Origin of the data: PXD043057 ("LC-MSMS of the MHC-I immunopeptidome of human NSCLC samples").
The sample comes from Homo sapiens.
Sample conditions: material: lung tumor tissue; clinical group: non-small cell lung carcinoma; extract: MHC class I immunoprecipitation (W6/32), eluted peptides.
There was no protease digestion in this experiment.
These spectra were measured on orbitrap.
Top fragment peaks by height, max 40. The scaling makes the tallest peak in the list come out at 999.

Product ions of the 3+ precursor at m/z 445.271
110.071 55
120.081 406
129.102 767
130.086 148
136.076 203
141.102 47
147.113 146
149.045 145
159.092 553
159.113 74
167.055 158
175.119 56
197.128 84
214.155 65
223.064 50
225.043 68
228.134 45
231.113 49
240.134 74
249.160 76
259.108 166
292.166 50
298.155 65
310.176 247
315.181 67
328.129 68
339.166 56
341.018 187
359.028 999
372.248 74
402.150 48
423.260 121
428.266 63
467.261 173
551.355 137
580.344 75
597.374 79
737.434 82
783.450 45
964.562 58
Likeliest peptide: KQINLWKIYK - 99%
PTMs: none
Formula: C65H104N16O14
Calculated monoisotopic mass: 1332.7918 Da
Share of listed intensity explained: 58%
Organism: Homo sapiens
Neutral mass: 1332.791 Da
Stretches of unproven order: K1-I3, N4-L5
Labelled peaks: 120.081 is b2-H2O 2+, 129.102 is y1-H2O, 130.086 is y1-NH3, 136.076 is imm. Y, 147.113 is y1, 159.092 is imm. W, 228.134 is IN internal, 240.134 is b2-NH3, 292.166 is y2-H2O, 310.176 is y2, 315.181 is WK internal, 423.260 is y3, 428.266 is LWK internal, 467.261 is b4-NH3, 551.355 is y4, 580.344 is b5-NH3, 597.374 is b5, 737.434 is y5, 783.450 is b6, 964.562 is y7